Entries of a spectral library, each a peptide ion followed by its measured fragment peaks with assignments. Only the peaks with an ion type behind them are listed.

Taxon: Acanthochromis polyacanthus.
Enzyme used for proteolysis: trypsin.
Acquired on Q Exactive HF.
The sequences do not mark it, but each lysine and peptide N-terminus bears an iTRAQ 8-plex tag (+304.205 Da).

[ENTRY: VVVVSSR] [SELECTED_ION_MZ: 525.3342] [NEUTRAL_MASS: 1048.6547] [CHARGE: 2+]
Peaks
646.388 (100.0%) [y(6)]
175.119 (88.3%) [y(1)]
404.278 (87.7%) [b(1)]
547.320 (43.0%) [y(5)]
503.347 (35.2%) [b(2)]
305.210 (31.1%) [whole tag]
602.420 (29.2%) [b(3)]
158.093 (21.1%) [y(1)-17]
448.251 (19.4%) [y(4)]
332.156 (17.9%) [y(3)-17]
112.087 (15.8%) [imm. R-17]
376.286 (14.9%) [a(1)]
298.212 (13.0%) [internal-VVV]
349.184 (12.5%) [y(3)]
245.125 (12.5%) [y(2)-17]
262.150 (12.4%) [y(2)]
431.223 (6.5%) [y(4)-17]
701.480 (4.6%) [b(4)]
$$$$
Certainty: 99%